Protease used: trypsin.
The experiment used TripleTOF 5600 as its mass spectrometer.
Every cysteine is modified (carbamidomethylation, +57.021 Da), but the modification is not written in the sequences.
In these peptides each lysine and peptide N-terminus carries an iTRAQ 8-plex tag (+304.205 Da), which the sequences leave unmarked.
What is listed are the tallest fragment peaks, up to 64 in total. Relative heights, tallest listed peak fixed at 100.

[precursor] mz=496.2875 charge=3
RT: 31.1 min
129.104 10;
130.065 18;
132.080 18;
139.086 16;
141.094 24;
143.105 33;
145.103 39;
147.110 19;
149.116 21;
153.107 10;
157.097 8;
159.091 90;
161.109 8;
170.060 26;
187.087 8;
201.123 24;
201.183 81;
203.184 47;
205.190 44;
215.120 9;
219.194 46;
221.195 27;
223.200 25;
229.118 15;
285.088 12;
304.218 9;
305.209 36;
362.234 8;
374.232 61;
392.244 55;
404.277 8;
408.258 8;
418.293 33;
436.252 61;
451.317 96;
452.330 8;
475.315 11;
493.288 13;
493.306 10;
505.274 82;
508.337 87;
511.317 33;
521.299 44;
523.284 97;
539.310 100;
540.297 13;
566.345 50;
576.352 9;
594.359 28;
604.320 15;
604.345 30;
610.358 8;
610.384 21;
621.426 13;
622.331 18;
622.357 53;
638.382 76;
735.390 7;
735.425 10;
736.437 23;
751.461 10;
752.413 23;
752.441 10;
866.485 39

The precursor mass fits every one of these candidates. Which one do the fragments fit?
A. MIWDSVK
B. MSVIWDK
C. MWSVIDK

B. How many b and y ions does each candidate match? 4 for A, 7 for B and 4 for C.

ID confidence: 0.99
Fragment assignments:
imm W: 159.091
whole tag: 305.209
a1: 408.258
b1: 436.252
y1: 451.317
b2-H2O: 505.274
b2: 523.284
y2: 566.345
a3: 594.359
b3-H2O: 604.345
b3: 622.357
y3-NH3: 735.390
b4: 735.425
y3: 752.413